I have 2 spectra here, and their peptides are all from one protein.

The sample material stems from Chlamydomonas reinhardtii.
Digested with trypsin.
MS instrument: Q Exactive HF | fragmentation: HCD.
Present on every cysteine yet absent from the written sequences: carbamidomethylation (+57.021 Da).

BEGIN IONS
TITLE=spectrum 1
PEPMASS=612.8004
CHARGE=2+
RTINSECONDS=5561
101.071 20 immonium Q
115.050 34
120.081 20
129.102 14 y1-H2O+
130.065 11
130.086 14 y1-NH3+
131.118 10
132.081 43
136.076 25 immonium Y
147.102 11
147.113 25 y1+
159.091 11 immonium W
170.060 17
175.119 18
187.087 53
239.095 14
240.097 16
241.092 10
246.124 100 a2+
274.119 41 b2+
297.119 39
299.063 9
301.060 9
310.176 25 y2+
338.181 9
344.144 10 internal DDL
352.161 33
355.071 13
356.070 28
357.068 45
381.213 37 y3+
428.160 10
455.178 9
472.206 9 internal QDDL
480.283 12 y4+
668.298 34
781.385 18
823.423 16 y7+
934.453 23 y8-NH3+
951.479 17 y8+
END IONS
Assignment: SWQDDLVAYK
Confidence in the match: almost certain

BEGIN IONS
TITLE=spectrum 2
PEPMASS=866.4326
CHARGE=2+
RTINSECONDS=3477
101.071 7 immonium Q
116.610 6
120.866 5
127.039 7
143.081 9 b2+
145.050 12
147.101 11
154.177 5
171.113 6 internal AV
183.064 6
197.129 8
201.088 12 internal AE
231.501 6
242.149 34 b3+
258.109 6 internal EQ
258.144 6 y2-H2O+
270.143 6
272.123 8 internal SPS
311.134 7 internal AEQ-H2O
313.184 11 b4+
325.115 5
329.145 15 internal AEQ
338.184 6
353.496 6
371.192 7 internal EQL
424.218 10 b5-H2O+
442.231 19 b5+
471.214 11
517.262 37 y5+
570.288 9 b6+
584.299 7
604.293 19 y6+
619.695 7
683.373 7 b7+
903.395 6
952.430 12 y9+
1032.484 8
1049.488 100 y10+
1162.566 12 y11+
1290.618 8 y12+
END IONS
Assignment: AAVAEQLPGYQSPSGEK
Confidence in the match: almost certain

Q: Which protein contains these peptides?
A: AAA+ ATPase domain-containing protein (CHLRE_02g107050v5, A0A2K3E2P7).